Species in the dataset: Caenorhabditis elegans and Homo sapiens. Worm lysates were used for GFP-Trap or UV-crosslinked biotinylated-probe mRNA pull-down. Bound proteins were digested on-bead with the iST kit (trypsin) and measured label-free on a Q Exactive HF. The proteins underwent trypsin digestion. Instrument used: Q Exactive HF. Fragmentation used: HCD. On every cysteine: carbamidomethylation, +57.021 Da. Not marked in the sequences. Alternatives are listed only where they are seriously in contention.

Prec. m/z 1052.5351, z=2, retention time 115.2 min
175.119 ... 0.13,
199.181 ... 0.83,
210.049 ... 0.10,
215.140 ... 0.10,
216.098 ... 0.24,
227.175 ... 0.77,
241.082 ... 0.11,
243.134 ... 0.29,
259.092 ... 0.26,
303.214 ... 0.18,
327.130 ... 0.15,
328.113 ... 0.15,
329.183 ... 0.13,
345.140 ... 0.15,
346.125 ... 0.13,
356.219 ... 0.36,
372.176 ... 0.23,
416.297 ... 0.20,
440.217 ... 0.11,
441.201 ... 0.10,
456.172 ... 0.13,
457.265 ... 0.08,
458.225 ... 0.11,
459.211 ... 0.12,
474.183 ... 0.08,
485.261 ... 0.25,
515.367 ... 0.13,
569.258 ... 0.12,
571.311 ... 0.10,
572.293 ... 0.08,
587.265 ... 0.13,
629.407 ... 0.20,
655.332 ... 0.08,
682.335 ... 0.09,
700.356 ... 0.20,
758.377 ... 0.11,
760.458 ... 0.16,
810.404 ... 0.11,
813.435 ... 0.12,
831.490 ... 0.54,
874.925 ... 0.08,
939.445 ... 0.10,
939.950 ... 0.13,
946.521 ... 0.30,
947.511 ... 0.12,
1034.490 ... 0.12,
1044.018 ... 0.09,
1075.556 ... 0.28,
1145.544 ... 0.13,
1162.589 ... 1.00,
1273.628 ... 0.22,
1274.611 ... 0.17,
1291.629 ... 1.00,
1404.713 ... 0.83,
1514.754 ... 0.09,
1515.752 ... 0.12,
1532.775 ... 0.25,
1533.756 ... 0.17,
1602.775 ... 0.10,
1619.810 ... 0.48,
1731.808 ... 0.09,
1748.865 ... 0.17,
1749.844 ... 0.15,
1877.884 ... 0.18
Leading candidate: LLEESQLESEDAMNVLRK (99%)
Modified residues: none
Elemental formula: C88H150N24O33S
Precursor error: +1.8 ppm
Matched intensity: 88%
Bond coverage: 15 of 17
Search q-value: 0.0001
From protein: Paramyosin (unc-15, P10567)
Precursor neutral mass: 2103.056 Da
Annotated peaks:
175.119 ... 0.13 ?,
199.181 ... 0.83 a2,
210.049 ... 0.10 ?,
215.140 ... 0.10 int. LE-CO,
216.098 ... 0.24 int. SQ,
227.175 ... 0.77 b2,
241.082 ... 0.11 int. EE-H2O,
243.134 ... 0.29 int. LE,
259.092 ... 0.26 int. EE,
303.214 ... 0.18 y2,
327.130 ... 0.15 int. ESQ-H2O,
328.113 ... 0.15 int. EES-H2O,
329.183 ... 0.13 int. SQL,
345.140 ... 0.15 int. ESQ,
346.125 ... 0.13 int. EES,
356.219 ... 0.36 b3,
372.176 ... 0.23 int. LEE,
416.297 ... 0.20 y3,
440.217 ... 0.11 ?,
441.201 ... 0.10 ?,
456.172 ... 0.13 ?,
457.265 ... 0.08 a4,
458.225 ... 0.11 int. ESQL,
459.211 ... 0.12 int. LEES,
474.183 ... 0.08 int. EESQ,
485.261 ... 0.25 b4,
515.367 ... 0.13 y4,
569.258 ... 0.12 ?,
571.311 ... 0.10 ?,
572.293 ... 0.08 b5,
587.265 ... 0.13 ?,
629.407 ... 0.20 y5,
655.332 ... 0.08 ?,
682.335 ... 0.09 b6-H2O,
700.356 ... 0.20 b6,
758.377 ... 0.11 y13-NH3^2,
760.458 ... 0.16 y6,
810.404 ... 0.11 y14^2,
813.435 ... 0.12 b7,
831.490 ... 0.54 y7,
874.925 ... 0.08 y15^2,
939.445 ... 0.10 y16^2,
939.950 ... 0.13 y16^2+i,
946.521 ... 0.30 y8,
947.511 ... 0.12 ?,
1034.490 ... 0.12 ?,
1044.018 ... 0.09 precursor-NH3^2,
1075.556 ... 0.28 y9,
1145.544 ... 0.13 ?,
1162.589 ... 1.00 y10,
1273.628 ... 0.22 y11-H2O,
1274.611 ... 0.17 y11-NH3,
1291.629 ... 1.00 y11,
1404.713 ... 0.83 y12,
1514.754 ... 0.09 y13-H2O,
1515.752 ... 0.12 y13-NH3,
1532.775 ... 0.25 y13,
1533.756 ... 0.17 ?,
1602.775 ... 0.10 y14-NH3,
1619.810 ... 0.48 y14,
1731.808 ... 0.09 y15-NH3,
1748.865 ... 0.17 y15,
1749.844 ... 0.15 ?,
1877.884 ... 0.18 y16